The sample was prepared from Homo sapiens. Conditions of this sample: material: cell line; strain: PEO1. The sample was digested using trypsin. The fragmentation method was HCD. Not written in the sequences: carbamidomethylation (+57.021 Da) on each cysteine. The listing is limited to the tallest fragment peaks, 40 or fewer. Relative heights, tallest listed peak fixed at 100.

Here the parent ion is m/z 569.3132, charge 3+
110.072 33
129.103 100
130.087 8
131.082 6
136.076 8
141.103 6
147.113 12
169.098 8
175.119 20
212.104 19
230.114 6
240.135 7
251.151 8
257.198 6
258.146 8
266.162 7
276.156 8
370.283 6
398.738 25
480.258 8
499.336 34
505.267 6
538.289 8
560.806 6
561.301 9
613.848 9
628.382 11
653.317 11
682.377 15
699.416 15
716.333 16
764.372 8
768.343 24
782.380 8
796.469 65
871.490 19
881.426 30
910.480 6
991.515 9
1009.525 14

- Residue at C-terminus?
  R (arginine).

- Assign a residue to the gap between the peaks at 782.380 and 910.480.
  Delta = 128.100; match: lysine (K) (residue mass 128.095).

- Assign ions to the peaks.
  [(175.119, "y1"), (499.336, "y4"), (628.382, "y5"), (699.416, "y6"), (796.469, "y7"), (398.738, "y7++"), (613.848, "y11++"), (682.377, "y12++"), (230.114, "b3"), (480.258, "b5"), (782.380, "b8"), (910.480, "b9"), (212.104, "b3-H2O"), (764.372, "b8-H2O"), (131.082, "a2"), (141.103, "internal PA-CO"), (169.098, "internal PA"), (251.151, "internal LH"), (110.072, "immonium H")]

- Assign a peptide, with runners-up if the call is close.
  GTALHSSQKPAEPVKR
How sure: strong

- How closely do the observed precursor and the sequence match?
  We calculate m/z 569.3163, so the error is -5.5 ppm.

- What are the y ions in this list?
  y1, y4, y5, y6, y7, y11 and y12.

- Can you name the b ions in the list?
  b3, b5, b8 and b9.